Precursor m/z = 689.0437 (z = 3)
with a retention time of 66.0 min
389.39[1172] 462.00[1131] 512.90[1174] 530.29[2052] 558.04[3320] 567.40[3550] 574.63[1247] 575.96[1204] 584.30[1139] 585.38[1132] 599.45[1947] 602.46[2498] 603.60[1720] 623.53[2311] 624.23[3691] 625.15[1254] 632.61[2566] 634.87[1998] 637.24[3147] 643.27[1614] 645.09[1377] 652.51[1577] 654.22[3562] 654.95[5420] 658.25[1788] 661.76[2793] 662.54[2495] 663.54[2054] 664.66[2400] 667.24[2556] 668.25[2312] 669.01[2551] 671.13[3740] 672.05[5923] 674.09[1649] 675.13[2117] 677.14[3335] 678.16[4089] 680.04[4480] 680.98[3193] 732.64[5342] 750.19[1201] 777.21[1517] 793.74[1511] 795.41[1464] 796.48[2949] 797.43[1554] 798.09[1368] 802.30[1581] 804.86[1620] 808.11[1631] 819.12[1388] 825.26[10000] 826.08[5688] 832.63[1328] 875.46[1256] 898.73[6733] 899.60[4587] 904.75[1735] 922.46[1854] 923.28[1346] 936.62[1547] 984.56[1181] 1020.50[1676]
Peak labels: 530.29 [y4], 922.46 [y7 +NM[Oxidation]M], 654.22 [y11++], 732.64 [y13++ +GV], 796.48 [y15++ +GA], 825.26 [y16++ +G], 898.73 [y17++ +F], 637.24 [y18+++ +L], 602.46 [b7], 584.30 [b7-H2O], 923.28 [y7 iso1]
Peptide matches: {"VGLFGGAGVGKTVNM[Oxidation]MELIR": 0.55, "VGLFGGAGVGKTVNMM[Oxidation]ELIR": 0.40}
Too few site-determining ions to place the modification firmly.
Neutral mass: 2064.109 Da

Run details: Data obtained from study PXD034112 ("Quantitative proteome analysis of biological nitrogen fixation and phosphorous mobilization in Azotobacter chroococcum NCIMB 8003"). Sample conditions: organism: Azotobacter chroococcum; strain: NCIMB 8003; material: cells. The proteins underwent trypsin digestion. Run on Orbitrap Fusion, fragmented with CID. Low-resolution MS/MS; allow 0.5 m/z on fragment masses.